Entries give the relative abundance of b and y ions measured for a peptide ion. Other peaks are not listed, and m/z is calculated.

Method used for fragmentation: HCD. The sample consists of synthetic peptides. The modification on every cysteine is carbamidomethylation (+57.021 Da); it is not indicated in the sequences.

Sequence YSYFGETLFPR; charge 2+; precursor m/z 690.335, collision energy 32
819.436 | 100 = y7
966.504 | 73 = y8
1129.568 | 28 = y9
633.372 | 26 = y5
251.103 | 21 = b2
272.172 | 19 = y2
1216.600 | 18 = y10
419.240 | 15 = y3
762.414 | 12 = y6
532.324 | 9 = y4
414.166 | 6 = b3
175.119 | 3 = y1
483.756 | 1 = y8 2+

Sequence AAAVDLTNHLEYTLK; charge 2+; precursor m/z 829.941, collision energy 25
758.904 | 100 = y13 2+
1346.695 | 91 = y11
723.385 | 81 = y12 2+
1118.584 | 80 = y9
214.119 | 76 = b3
673.851 | 50 = y11 2+
1017.536 | 45 = y8
524.308 | 39 = y4
616.338 | 38 = y10 2+
1135.574 | 37 = b11
1231.668 | 37 = y10
428.214 | 33 = b5
903.493 | 32 = y7
147.113 | 30 = y1
313.187 | 28 = b4
260.197 | 26 = y2
361.245 | 26 = y3
794.422 | 25 = y14 2+
653.350 | 24 = y5
1298.638 | 24 = b12
766.435 | 21 = y6
541.298 | 18 = b6
893.448 | 17 = b9
1006.532 | 17 = b10
143.081 | 16 = b2
1399.685 | 15 = b13
1512.769 | 15 = b14
1445.763 | 13 = y12
700.346 | 12 = b13 2+
642.346 | 10 = b7
568.291 | 6 = b11 2+
649.822 | 6 = b12 2+
1516.801 | 5 = y13
559.796 | 4 = y9 2+
756.389 | 3 = b8
756.888 | 2 = b14 2+
509.272 | 1 = y8 2+

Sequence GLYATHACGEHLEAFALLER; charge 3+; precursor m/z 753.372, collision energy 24
599.259 | 100 = b11 2+
876.928 | 92 = y15 2+
927.452 | 83 = y16 2+
720.322 | 79 = b13 2+
948.515 | 75 = y8
808.398 | 67 = y14 2+
655.801 | 61 = b12 2+
755.841 | 60 = b14 2+
962.970 | 57 = y17 2+
819.472 | 54 = y7
748.435 | 45 = y6
1044.502 | 40 = y18 2+
334.176 | 38 = b3
601.367 | 32 = y5
772.880 | 29 = y13 2+
1061.599 | 29 = y9
599.833 | 25 = y10 2+
643.320 | 23 = b6
864.894 | 23 = b16 2+
405.213 | 18 = b4
1060.452 | 18 = b10
175.119 | 17 = y1
829.375 | 17 = b15 2+
530.330 | 15 = y4
171.113 | 14 = b2
506.261 | 14 = b5
714.357 | 14 = b7
692.865 | 12 = y12 2+
417.246 | 10 = y3
304.162 | 7 = y2
921.436 | 7 = b17 2+
1042.499 | 6 = b19 2+
1197.511 | 6 = b11
531.303 | 5 = y9 2+
874.388 | 5 = b8
977.978 | 5 = b18 2+
1198.658 | 2 = y10
1544.753 | 2 = y13
664.354 | 1 = y11 2+
1384.722 | 1 = y12
1615.790 | 1 = y14

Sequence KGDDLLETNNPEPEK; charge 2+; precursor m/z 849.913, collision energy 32
373.208 | 100 = y3
1326.617 | 33 = b12
599.304 | 26 = y5
1057.480 | 23 = y9
1100.522 | 20 = b10
1170.564 | 20 = y10
928.437 | 19 = y8
416.178 | 17 = b4
147.113 | 14 = y1
301.151 | 13 = b3
642.346 | 13 = b6
771.388 | 13 = b7
529.262 | 12 = b5
1283.648 | 12 = y11
1570.723 | 10 = y14
827.389 | 9 = y7
713.346 | 7 = y6
986.479 | 7 = b9
276.155 | 6 = y2
872.436 | 6 = b8
550.765 | 4 = b10 2+
1398.675 | 4 = y12
186.124 | 3 = b2
502.251 | 3 = y4
1513.702 | 3 = y13
1552.713 | 3 = b14
1197.575 | 1 = b11

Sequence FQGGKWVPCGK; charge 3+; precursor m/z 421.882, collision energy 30
461.218 | 100 = y4
364.165 | 19 = y3
560.286 | 16 = y5
494.755 | 15 = y9 2+
276.134 | 12 = b2
147.113 | 11 = y1
204.134 | 10 = y2
746.365 | 10 = y6
231.112 | 7 = y4 2+
704.352 | 5 = b6
437.734 | 2 = y7 2+
518.272 | 2 = b5
558.785 | 2 = y10 2+

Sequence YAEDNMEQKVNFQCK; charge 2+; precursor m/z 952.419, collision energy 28
307.143 | 100 = y2
696.313 | 99 = y5
835.369 | 77 = y13 2+
713.334 | 72 = y11 2+
795.382 | 72 = y6
923.477 | 55 = y7
1051.535 | 49 = y8
1208.525 | 49 = b10
770.848 | 48 = y12 2+
1180.578 | 47 = y9
235.108 | 42 = b2
582.270 | 41 = y4
870.888 | 41 = y14 2+
435.202 | 37 = y3
479.177 | 22 = b4
1311.618 | 22 = y10
724.261 | 21 = b6
1322.568 | 20 = b11
593.220 | 18 = b5
853.303 | 17 = b7
1109.457 | 9 = b9
879.367 | 8 = b14 2+
981.362 | 8 = b8
1425.661 | 8 = y11
1469.637 | 8 = b12
364.150 | 7 = b3
147.113 | 6 = y1
1597.695 | 6 = b13

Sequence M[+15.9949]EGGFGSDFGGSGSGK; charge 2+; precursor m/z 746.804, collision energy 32
955.412 | 100 = y11
549.263 | 63 = y7
696.331 | 59 = y8
277.085 | 55 = b2
1216.523 | 54 = y14
811.358 | 35 = y9
492.241 | 32 = y6
348.188 | 29 = y4
334.107 | 28 = b3
435.220 | 28 = y5
1102.480 | 27 = y12
1159.501 | 27 = y13
898.390 | 26 = y10
391.128 | 25 = b4
204.134 | 19 = y2
291.166 | 17 = y3
147.113 | 13 = y1
1345.566 | 6 = y15
797.277 | 5 = b8
538.197 | 4 = b5

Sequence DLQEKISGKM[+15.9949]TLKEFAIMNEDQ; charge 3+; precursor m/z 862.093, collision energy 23
147.076 | 100 = y1
975.024 | 100 = b17 2+
1040.544 | 67 = b18 2+
262.103 | 50 = y2
1162.087 | 50 = b20 2+
1219.601 | 50 = b21 2+
636.229 | 33 = y5
918.482 | 33 = b16 2+
1097.566 | 33 = b19 2+

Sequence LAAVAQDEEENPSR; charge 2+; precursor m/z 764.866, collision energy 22
1174.497 | 100 = y10
1103.460 | 52 = y9
256.166 | 46 = b3
975.401 | 45 = y8
359.204 | 43 = y3
355.234 | 38 = b4
672.805 | 37 = y12 2+
426.271 | 22 = b5
637.286 | 21 = y11 2+
473.247 | 20 = y4
860.374 | 18 = y7
1170.527 | 17 = b11
185.128 | 16 = b2
1273.566 | 16 = y11
731.332 | 14 = y6
554.330 | 13 = b6
587.752 | 11 = y10 2+
602.289 | 11 = y5
1344.603 | 9 = y12
669.357 | 8 = b7
1056.484 | 8 = b10
708.323 | 7 = y13 2+
552.234 | 5 = y9 2+
927.442 | 5 = b9
175.119 | 4 = y1
798.399 | 4 = b8
262.151 | 2 = y2
1354.612 | 1 = b13

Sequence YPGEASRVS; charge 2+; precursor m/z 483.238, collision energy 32
705.353 | 100 = y7
401.706 | 97 = y8 2+
802.405 | 29 = y8
519.289 | 23 = y5
648.331 | 17 = y6
448.251 | 8 = y4
261.123 | 6 = b2
318.145 | 2 = b3
447.187 | 2 = b4
361.219 | 1 = y3
381.182 | 1 = b7 2+

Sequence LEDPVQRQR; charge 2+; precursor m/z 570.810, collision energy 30
392.233 | 100 = y6 2+
449.746 | 13 = y7 2+
175.119 | 3 = y1
243.134 | 2 = b2
358.161 | 2 = b3
303.178 | 1 = y2
966.500 | 1 = b8